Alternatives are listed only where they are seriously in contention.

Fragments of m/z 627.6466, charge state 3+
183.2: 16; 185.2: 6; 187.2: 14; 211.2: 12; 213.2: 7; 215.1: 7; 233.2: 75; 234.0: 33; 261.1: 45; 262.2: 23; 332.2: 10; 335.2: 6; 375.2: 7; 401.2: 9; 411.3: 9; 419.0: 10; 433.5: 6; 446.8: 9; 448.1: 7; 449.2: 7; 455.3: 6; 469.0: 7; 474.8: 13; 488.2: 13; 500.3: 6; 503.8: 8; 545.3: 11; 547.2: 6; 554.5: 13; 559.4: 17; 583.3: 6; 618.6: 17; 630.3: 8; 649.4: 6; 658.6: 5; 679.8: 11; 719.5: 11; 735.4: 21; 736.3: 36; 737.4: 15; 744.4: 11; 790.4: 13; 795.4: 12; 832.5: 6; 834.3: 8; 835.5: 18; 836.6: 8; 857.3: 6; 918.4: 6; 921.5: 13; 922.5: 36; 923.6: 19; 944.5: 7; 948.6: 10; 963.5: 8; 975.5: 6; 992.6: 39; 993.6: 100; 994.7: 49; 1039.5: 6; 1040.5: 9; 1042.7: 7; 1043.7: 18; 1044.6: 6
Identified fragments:
y3: 375.2
y4: 488.2
y5: 559.4
y6: 630.3
y7: 790.4
y8: 918.4
y12(2+): 679.8
y13(2+): 736.3
b4: 411.3
b7: 795.4
b8(2+): 446.8
b9: 963.5
Peptide matches:
1. [Gln->pyro-Glu]-QGELLRDPAQC[Carbamidomethyl]AAIAER: 90%
Elemental formula: C78H129N25O27S
Calculated mass: 1879.9210 Da
Protein match: NudC domain-containing protein 1 (Nudcd1, Q6PIP5)
Residues: 365-381
Residues whose order the peaks leave open: Q1-L4, R6-D7, A15-R17

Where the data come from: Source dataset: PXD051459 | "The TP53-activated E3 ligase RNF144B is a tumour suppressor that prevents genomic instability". The sample was obtained from Mus musculus. Recorded for this sample: material: oncogene-expressing (E1A, HRas G12V) mouse embryonic fibroblasts; genotype: control shRNA (Renilla); medium: DMEM with 10% FBS. Protein cleavage by trypsin. The measurements used Orbitrap Eclipse as the mass spectrometer and HCD for fragmentation. MS2 resolution: low (0.5 m/z tolerance).